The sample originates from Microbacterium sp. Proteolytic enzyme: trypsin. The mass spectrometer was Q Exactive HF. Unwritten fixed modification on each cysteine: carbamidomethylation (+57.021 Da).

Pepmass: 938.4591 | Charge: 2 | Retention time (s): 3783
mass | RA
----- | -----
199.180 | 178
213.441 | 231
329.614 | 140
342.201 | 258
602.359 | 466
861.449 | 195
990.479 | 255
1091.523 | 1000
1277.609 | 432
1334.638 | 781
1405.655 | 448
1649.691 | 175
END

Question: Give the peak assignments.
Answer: y5 (602.36), y8 (861.45), y9 (990.48), y10 (1091.52), y11 (1277.61), y12 (1334.64), y13 (1405.66), b3 (342.20), a2 (199.18)

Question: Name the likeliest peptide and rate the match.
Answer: LLDEAGWTEGSDGIREK (confidence 99%)

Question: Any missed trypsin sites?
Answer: Yes, 1: after R15.

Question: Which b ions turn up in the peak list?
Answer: b3.